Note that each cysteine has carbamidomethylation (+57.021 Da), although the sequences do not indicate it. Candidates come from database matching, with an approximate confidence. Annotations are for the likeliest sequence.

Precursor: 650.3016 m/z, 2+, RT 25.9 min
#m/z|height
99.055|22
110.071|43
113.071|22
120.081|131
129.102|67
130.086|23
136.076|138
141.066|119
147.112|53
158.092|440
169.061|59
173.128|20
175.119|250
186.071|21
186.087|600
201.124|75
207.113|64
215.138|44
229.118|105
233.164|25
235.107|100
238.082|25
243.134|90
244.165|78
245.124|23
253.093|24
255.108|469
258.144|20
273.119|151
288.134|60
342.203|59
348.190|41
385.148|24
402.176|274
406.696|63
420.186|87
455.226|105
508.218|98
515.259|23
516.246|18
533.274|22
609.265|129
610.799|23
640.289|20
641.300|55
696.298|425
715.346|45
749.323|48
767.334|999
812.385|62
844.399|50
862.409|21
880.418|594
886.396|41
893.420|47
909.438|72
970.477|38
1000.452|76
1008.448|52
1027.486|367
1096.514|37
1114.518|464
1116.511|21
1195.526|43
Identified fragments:
ion	m/z
imm. F	120.081
a2	158.092
b2-NH3	169.061
y1	175.119
b2	186.087
int(SF-CO)	207.113
int(SF)	235.107
a3	245.124
b3-H2O	255.108
b3	273.119
int(SFI)	348.190
b4-H2O	402.176
b4	420.186
y4	508.218
b5-H2O	515.259
b5-NH3	516.246
b5	533.274
y5	609.265
parent-H2O(2+)	641.300
y6	696.298
y7-H2O	749.323
y7	767.334
y8	880.418
y9	1027.486
y10-H2O	1096.514
y10	1114.518
Candidate peptides:
1) NASFIASTSMDR [99%]
Modifications: none
Molecular formula: C53H86N16O20S
Precursor error: -3.0 ppm
Share of listed intensity explained: 76%
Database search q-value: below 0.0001
Protein match: Pre-mRNA-processing factor 19 (NEZAVI_LOCUS12453, A0A9P0MQX8)
Organism: Nezara viridula
Observed mass: 1298.589 Da
Order not fixed by the main ion series: N1-A2, S9-D11

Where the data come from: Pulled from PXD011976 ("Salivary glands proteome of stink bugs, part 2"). Sample organism: Nezara viridula. Sample details: material: salivary glands; sex and stage: mature female; extract: soluble protein extract, trypsin digest. The enzyme used for digestion was trypsin. Instrument for these spectra: Q Exactive Plus.